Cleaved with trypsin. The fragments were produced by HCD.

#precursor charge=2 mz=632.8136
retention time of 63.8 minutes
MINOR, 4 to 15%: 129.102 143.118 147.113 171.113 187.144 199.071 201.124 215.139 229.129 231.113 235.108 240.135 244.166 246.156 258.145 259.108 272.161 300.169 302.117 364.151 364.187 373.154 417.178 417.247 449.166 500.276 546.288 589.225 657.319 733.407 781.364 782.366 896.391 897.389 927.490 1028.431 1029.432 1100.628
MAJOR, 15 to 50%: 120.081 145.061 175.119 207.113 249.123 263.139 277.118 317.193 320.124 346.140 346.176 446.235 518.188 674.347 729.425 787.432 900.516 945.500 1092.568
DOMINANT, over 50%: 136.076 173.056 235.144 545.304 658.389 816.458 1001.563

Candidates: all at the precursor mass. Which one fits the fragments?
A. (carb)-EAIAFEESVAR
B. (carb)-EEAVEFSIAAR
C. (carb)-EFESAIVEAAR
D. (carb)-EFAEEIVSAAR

The answer is (carb)-EFESAIVEAAR, option C.

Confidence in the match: high
Explained peaks: 816.458 -> y_8 | 173.056 -> b_1 | 658.389 -> y_6 | 545.304 -> y_5 | 729.425 -> y_7 | 945.500 -> y_9 | 175.119 -> y_1 | 1092.568 -> y_10 | 446.235 -> y_4 | 320.124 -> b_2 | 277.118 -> int(FE) | 317.193 -> y_3 | 346.140 -> int(FES-H2O) | 120.081 -> imm F | 145.061 -> a_1 | 249.123 -> int(FE-CO) | 518.188 -> b_4-H2O | 449.166 -> b_3 | 927.490 -> y_9-H2O | 302.117 -> b_2-H2O | 589.225 -> b_5-H2O | 364.151 -> int(FES) | 259.108 -> int(FE-H2O) | 246.156 -> y_2 | 272.161 -> int(SAI) | 300.169 -> y_3-NH3 | 229.129 -> y_2-NH3